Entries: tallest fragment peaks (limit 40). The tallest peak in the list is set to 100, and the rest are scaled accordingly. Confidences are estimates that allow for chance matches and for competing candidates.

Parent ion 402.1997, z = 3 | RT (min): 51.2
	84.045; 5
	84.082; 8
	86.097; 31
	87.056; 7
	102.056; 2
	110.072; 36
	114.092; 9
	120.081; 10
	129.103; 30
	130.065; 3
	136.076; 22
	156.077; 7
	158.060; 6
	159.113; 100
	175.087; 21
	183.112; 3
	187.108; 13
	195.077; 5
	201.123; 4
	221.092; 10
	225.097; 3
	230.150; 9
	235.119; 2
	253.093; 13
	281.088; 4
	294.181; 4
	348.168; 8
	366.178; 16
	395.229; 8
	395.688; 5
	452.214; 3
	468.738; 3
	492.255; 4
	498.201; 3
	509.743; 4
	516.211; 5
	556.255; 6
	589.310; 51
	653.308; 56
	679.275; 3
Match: SVLDHPFM[+15.9949]SR [probable]
Share of listed intensity explained: 65%; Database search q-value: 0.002; Source protein: Serine/threonine-protein kinase PLK4 (PLK4, O00444); Position in protein: 258-267; Precursor neutral mass: 1203.577 Da; Order taken from the database: S1-V2, L3-D4, F7-R10
Peak assignments:
	84.045; 5 [?]
	84.082; 8 [?]
	86.097; 31 [immonium L/I]
	87.056; 7 [?]
	102.056; 2 [?]
	110.072; 36 [immonium H]
	114.092; 9 [?]
	120.081; 10 [immonium F]
	129.103; 30 [?]
	130.065; 3 [?]
	136.076; 22 [?]
	156.077; 7 [?]
	158.060; 6 [?]
	159.113; 100 [a2]
	175.087; 21 [?]
	183.112; 3 [?]
	187.108; 13 [b2]
	195.077; 5 [?]
	201.123; 4 [?]
	221.092; 10 [?]
	225.097; 3 [internal-DH-CO]
	230.150; 9 [?]
	235.119; 2 [internal-HP]
	253.093; 13 [internal-DH]
	281.088; 4 [?]
	294.181; 4 [?]
	348.168; 8 [?]
	366.178; 16 [internal-LDH]
	395.229; 8 [?]
	395.688; 5 [y6^2]
	452.214; 3 [?]
	468.738; 3 [?]
	492.255; 4 [y4-CH4SO]
	498.201; 3 [?]
	509.743; 4 [y8^2]
	516.211; 5 [?]
	556.255; 6 [y4]
	589.310; 51 [y5-CH4SO]
	653.308; 56 [y5]
	679.275; 3 [?]

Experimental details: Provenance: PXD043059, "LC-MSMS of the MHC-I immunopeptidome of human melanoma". Sample from Homo sapiens. The study maps the MHC class I immunopeptidome of human melanoma to identify tumor antigens for immunotherapy. HLA class I-bound peptides were immunopurified and sequenced by LC-MS/MS, and the peptides were identified against sample-specific databases built from RNA-sequencing. The deposited runs come from several melanoma samples (cell lines or tumor tissues), each injected once or twice, with no treatment groups. Conditions of this sample: extract: MHC class I immunoprecipitated peptides. Digestion enzyme: none used. Acquired on orbitrap.